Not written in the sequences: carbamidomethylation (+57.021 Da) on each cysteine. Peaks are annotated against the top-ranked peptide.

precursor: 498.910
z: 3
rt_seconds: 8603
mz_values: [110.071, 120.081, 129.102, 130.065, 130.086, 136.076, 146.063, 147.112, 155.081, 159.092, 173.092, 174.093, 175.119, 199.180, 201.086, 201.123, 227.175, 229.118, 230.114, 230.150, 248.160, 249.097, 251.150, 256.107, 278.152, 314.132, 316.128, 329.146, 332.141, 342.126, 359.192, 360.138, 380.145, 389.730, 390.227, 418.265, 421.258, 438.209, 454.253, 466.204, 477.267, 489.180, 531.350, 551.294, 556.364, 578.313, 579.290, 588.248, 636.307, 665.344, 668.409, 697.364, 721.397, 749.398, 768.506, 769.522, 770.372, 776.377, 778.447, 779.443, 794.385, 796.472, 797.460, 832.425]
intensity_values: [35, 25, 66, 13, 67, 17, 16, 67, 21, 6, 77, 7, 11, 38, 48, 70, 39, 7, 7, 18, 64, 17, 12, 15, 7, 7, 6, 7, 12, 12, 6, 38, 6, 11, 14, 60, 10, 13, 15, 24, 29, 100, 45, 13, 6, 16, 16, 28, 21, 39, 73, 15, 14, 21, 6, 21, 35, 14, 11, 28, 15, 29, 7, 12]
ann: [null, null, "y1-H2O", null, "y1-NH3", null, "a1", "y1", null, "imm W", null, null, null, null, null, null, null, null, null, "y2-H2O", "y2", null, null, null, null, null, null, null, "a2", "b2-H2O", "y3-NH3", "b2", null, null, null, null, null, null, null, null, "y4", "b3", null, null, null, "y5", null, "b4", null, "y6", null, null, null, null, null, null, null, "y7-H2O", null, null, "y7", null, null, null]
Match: (+26.02)-M(+15.99)WEVLESTTQTK (tentative, 45%); alternatively (+26.02)-MW(+15.99)EVLESTTQTK (tentative, 40%)
The doubt is over which residue is modified.
Protein's organism: Mus musculus

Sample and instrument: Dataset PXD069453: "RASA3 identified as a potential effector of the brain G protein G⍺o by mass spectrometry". The sample derives from Mus musculus. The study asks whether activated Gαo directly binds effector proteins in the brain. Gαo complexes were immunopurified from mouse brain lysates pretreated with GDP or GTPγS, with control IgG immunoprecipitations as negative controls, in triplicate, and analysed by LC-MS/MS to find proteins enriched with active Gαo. Proteins were proteolysed with trypsin. Mass spectrometer: Q Exactive Plus. Fragmentation method: HCD.